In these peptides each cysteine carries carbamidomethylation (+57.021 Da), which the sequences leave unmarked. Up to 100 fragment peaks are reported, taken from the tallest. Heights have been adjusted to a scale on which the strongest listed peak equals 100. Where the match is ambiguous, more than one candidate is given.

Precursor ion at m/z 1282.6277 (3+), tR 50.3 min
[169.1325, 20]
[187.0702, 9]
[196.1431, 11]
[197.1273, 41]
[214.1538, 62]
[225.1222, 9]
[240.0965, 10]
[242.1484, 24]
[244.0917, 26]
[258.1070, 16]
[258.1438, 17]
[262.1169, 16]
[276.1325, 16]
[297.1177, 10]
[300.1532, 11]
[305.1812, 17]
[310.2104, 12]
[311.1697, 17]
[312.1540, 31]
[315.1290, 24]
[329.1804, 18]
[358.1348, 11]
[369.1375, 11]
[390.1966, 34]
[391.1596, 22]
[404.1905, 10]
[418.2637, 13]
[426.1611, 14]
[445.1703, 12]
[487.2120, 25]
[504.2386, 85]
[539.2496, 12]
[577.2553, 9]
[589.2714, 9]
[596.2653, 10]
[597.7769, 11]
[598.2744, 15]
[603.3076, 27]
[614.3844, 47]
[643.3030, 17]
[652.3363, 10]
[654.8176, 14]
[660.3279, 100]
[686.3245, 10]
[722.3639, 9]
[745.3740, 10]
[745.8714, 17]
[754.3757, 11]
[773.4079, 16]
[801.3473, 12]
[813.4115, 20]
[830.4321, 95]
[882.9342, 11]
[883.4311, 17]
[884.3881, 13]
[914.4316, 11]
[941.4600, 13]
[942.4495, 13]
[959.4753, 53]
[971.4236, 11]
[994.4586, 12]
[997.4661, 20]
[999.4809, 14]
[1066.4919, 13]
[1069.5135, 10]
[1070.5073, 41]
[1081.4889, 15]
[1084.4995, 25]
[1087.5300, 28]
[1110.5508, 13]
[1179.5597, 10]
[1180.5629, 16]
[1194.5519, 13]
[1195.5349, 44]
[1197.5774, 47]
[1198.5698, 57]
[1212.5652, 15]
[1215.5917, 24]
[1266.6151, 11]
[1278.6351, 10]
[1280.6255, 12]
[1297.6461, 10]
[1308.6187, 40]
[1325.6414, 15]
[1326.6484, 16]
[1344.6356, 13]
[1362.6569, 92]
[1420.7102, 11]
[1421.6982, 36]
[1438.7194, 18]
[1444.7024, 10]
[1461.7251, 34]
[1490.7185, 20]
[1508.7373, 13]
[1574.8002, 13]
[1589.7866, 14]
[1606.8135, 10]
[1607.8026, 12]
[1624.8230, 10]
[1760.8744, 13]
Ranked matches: {"QISPVDFSHSNIISVFNEAGELVFQQEGLGVNNEK": 0.99}
Chemical formula: C170H261N45O57
Monoisotopic mass: 3844.8908 Da
Precursor mass error: -7.7 ppm
Cleavages seen: 19 of 34
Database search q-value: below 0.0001
Protein match: Electron transport protein SCO1/SenC (Fjoh_2416, A5FH72)
Species: Flavobacterium johnsoniae
Stretches of unproven order: Q1-I2, P4-N11, S14-V15, F16-A19, G20-E21, N33-K35
Labelled peaks: int(PV-CO) (169.1325), int(GE) (187.0702), int(PV) (197.1273), a2+ (214.1538), b2-NH3+ (225.1222), int(QE-H2O) (240.0965), b2+ (242.1484), int(NE) (244.0917), int(QE) (258.1070), y2-H2O+ (258.1438), int(FN) (262.1169), int(FQ) (276.1325), int(NEA-H2O) (297.1177), int(GEL) (300.1532), b3-H2O+ (311.1697), b3-NH3+ (312.1540), int(NEA) (315.1290), b3+ (329.1804), int(NNE) (358.1348), y3+ (390.1966), int(FNE) (391.1596), int(FQQ) (404.1905), y4-NH3+ (487.2120), y4+ (504.2386), b11-H2O++ (597.7769), b11-NH3++ (598.2744), y5+ (603.3076), y6-NH3+ (643.3030), b12-NH3++ (654.8176), y6+ (660.3279), y13-H2O++ (722.3639), b14-H2O++ (754.3757), y7+ (773.4079), y8-NH3+ (813.4115), y8+ (830.4321), y9-H2O+ (941.4600), y9-NH3+ (942.4495), y9+ (959.4753), b9-NH3+ (994.4586), b18-NH3++ (999.4809), y10-H2O+ (1069.5135), y10-NH3+ (1070.5073), b10-NH3+ (1081.4889), y10+ (1087.5300), b11-H2O+ (1194.5519), b11-NH3+ (1195.5349), y11-H2O+ (1197.5774), y11-NH3+ (1198.5698), b11+ (1212.5652), y11+ (1215.5917), a12+ (1297.6461), b12-NH3+ (1308.6187), b12+ (1325.6414), b12+ isotope (1326.6484), y12-H2O+ (1344.6356), y12+ (1362.6569), b13-H2O+ (1420.7102), b13-NH3+ (1421.6982), b13+ (1438.7194), y13-NH3+ (1444.7024), y13+ (1461.7251), b27++ (1508.7373), y14+ (1574.8002), b15-H2O+ (1606.8135), b15-NH3+ (1607.8026), b15+ (1624.8230), y16+ (1760.8744)

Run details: Material from Flavobacterium johnsoniae UW101 was analysed. Experimental condition: strain: UW101; material: soluble fraction; extract: SDS-PAGE gel bands, trypsin digest. Proteolysis: trypsin. Instrument for these spectra: Orbitrap Fusion Lumos.